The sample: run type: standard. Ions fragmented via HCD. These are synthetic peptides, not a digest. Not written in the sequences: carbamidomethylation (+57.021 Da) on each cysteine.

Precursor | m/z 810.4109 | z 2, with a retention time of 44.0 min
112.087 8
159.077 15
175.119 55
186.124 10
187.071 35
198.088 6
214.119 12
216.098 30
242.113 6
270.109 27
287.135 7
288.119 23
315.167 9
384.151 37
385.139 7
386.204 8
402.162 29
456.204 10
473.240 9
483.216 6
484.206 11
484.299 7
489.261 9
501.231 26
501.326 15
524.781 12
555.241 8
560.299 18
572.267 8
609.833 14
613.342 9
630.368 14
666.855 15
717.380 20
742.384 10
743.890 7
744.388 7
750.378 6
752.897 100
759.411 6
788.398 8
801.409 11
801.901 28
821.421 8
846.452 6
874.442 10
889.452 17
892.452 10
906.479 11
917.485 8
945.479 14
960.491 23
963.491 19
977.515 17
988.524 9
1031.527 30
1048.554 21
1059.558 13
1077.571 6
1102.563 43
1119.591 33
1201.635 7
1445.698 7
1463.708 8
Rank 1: DATNVAAAFEEAVRR (confidence 99%)
Modifications: none; Precursor error: +0.6 ppm; Explained intensity: 86%; Observed mass: 1618.807 Da
Peak assignments: y1 (175.12) | y4 (501.33) | y5 (630.37) | y6 (759.41) | y7 (906.48) | y8 (977.52) | y8^2 (489.26) | y9 (1048.55) | y9^2 (524.78) | y10 (1119.59) | y10^2 (560.30) | y11^2 (609.83) | y12^2 (666.86) | y13^2 (717.38) | y14^2 (752.90) | b2 (187.07) | b3 (288.12) | b4 (402.16) | b5 (501.23) | b6 (572.27) | b14 (1445.70) | y4-17 (484.30) | y5-17 (613.34) | y6-17 (742.38) | y7-17 (889.45) | y8-17 (960.49) | y9-17 (1031.53) | y10-17 (1102.56) | y11-17 (1201.64) | y14-18^2 (743.89) | y14-17^2 (744.39) | b3-18 (270.11) | b4-18 (384.15) | b4-17 (385.14) | b5-18 (483.22) | b5-17 (484.21) | b6-17 (555.24) | a2 (159.08) | precursor-18^2 (801.41) | precursor-17^2 (801.90) | int NV-28 (186.12) | int TN-18 (198.09) | int NV (214.12) | int TN (216.10) | int ATN (287.14) | int TNV (315.17) | int ATNV (386.20) | imm R-17 (112.09)